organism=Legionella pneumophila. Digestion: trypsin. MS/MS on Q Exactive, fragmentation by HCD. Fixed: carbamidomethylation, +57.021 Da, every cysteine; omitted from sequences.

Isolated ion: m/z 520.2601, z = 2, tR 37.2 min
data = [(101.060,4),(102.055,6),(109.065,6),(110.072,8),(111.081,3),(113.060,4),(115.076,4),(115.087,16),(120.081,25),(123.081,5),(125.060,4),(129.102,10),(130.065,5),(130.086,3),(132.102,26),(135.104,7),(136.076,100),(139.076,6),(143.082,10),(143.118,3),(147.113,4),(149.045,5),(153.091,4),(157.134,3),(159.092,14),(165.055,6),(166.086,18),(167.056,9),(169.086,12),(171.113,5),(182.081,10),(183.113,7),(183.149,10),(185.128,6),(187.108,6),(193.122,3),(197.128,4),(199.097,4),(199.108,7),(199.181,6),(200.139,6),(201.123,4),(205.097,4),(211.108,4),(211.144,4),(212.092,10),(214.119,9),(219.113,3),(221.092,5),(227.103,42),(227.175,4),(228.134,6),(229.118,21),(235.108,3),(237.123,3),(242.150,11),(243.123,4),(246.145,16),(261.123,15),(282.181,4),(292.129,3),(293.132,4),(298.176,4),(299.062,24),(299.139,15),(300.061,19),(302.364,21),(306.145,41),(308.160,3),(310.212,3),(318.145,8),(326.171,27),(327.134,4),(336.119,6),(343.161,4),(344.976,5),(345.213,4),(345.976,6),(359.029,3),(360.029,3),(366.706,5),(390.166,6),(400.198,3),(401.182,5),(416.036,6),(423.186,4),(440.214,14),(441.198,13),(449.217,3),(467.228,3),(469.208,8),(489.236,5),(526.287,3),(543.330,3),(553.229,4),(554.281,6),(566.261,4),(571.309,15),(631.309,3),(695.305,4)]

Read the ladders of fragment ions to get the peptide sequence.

The precursor at m/z 520.2601, charge 2+, has a neutral mass of 1038.506 Da.

y ions, from the C-terminus, starting at water plus a proton (19.018):
y1 132.102: +113.084 = L/I
y2 246.145: +114.043 = N
y3 345.213: +99.068 = V
y5 571.309: +226.096 = tentatively E + P, order unknown
What remains between the final y ion and the whole peptide (MH+)? 468.20 = a gap, not read here

Start at 1.007 (a proton) and follow the b series from the N-terminus:
b2 143.082: +142.075 = maybe A + A
b3 306.145: +163.063 = Y
b4 469.208: +163.063 = Y
b5 566.261: +97.053 = P
b6 695.305: +129.044 = E
Last b -> MH+ - H2O (whole peptide): 326.20 = a gap, not read here

These singly charged ions give only part of the sequence: [142.075]YYPEVNL. L is written for L/I.

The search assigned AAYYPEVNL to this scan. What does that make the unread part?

142.075 = AA (calculated 142.074)
Total: 1038.502 Da calculated, 1038.506 Da from the precursor.

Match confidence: 0.99
Marked peaks:
- 102.055: E immonium
- 115.087: a2
- 132.102: y1
- 136.076: Y immonium
- 143.082: b2
- 228.134: y2-H2O
- 229.118: y2-NH3
- 246.145: y2
- 306.145: b3
- 308.160: internal-PEV-H2O
- 326.171: internal-PEV
- 343.161: internal-EVN
- 345.213: y3
- 390.166: internal-YPE
- 440.214: internal-PEVN
- 469.208: b4
- 489.236: internal-YPEV
- 553.229: internal-YYPE
- 554.281: y5-NH3
- 566.261: b5
- 571.309: y5
- 695.305: b6